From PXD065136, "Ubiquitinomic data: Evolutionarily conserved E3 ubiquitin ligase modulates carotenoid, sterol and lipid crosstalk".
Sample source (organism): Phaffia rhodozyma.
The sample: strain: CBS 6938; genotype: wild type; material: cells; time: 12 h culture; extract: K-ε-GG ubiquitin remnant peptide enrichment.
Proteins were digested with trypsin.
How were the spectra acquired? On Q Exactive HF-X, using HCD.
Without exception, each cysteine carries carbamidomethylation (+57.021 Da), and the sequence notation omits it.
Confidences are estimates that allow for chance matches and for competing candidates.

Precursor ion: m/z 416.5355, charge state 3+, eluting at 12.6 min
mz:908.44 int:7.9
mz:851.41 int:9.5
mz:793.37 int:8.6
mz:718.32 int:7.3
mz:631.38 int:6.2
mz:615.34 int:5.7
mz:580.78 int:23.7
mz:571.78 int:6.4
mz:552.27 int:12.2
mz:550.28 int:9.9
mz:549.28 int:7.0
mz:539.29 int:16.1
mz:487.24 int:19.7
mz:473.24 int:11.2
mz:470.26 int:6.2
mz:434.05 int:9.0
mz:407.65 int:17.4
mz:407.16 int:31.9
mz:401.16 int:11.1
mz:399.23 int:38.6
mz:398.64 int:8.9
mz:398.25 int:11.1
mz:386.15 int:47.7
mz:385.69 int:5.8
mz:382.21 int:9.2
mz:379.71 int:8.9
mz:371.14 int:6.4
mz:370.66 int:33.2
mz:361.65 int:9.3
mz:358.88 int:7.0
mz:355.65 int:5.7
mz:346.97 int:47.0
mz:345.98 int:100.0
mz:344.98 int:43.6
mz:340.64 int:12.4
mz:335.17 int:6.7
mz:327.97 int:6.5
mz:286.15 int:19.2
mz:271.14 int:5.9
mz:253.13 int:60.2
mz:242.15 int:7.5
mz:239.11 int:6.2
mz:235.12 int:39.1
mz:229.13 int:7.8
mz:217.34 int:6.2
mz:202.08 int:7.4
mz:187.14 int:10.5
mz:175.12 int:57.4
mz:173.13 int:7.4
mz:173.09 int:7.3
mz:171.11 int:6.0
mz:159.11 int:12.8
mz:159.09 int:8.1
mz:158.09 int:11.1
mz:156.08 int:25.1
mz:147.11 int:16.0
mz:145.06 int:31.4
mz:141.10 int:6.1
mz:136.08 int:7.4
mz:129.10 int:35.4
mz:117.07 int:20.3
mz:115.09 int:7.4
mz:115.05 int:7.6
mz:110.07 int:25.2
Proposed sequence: SGGTGSWKPHPH - almost certain
Explained intensity: 27%
Protein: Predicted regulator of rRNA gene transcription (MYB-binding protein) (A0A0F7SIG4)
Species: Phaffia rhodozyma
Peptide ends: one end was not made by the enzyme
Ions assigned: 156.08 [y1] | 253.13 [y2] | 487.24 [y4] | 615.34 [y5] | 473.24 [y8^2] | 552.27 [y10^2] | 580.78 [y11^2] | 145.06 [b2] | 202.08 [b3] | 235.12 [y2-H2O] | 571.78 [y11-H2O^2] | 117.07 [a2] | 110.07 [H immonium] | 159.09 [W immonium]